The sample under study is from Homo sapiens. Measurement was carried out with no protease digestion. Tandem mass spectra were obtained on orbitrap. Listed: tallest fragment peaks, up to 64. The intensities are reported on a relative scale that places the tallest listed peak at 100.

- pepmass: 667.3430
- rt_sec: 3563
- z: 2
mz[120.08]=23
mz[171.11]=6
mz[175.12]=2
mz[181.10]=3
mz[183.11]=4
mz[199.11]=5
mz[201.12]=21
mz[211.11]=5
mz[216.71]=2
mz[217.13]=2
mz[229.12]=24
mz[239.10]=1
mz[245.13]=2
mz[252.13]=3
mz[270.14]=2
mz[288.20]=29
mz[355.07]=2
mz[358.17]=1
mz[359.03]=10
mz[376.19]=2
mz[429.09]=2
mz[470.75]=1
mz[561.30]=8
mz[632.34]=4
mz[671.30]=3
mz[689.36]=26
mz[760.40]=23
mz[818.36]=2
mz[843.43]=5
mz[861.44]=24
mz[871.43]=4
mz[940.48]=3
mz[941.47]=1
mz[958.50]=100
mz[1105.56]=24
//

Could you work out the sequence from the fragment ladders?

Converting the precursor at m/z 667.3430 (2+) to neutral mass gives 1332.671 Da.

The y-ion series, read from the C-terminus, with a start of 19.018 (water plus a proton):
y1 175.12: +156.10 = R
y2 288.20: +113.08 = L/I
y(n) 561.30: +273.10 = a gap consistent with S + W
y(n) 632.34: +71.04 = A
y(n) 689.36: +57.02 = G
y(n) 760.40: +71.04 = A
y(n) 861.44: +101.04 = T
y(n) 958.50: +97.06 = P
y(n) 1105.56: +147.06 = F
From the last y ion to the whole peptide (MH+): 228.12 = a gap consistent with D + L/I, or E + V

Start at 1.007 (a proton) and follow the b series from the N-terminus:
b2 229.12: +228.11 = a gap consistent with D + L/I, or E + V, or M + P
b3 376.19: +147.07 = F

Together the steps give [228.11 Da]FPTAGA[273.10 Da]LR, with each open stretch written as its mass. L stands for leucine or isoleucine, which have the same mass.

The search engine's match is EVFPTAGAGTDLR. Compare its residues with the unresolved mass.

EV weighs 228.111, for the gap of 228.11.
GTD weighs 273.096, for the gap of 273.10.
Peptide mass: 1332.667 Da (calculated).

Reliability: 99%
Interpreted peaks: 958.50 is y10, 288.20 is y2, 689.36 is y7, 229.12 is b2, 861.44 is y9, 1105.56 is y11, 760.40 is y8, 120.08 is imm. F, 201.12 is a2, 561.30 is y5, 171.11 is internal-PT-28, 211.11 is b2-18, 199.11 is internal-PT, 843.43 is y9-18, 632.34 is y6, 252.13 is internal-PTA-18, 940.48 is y10-18, 181.10 is internal-PT-18, 175.12 is y1, 217.13 is internal-FP-28, 376.19 is b3, 270.14 is internal-PTA, 245.13 is internal-FP, 941.47 is y10-17, 358.17 is b3-18, 470.75 is y10-18^2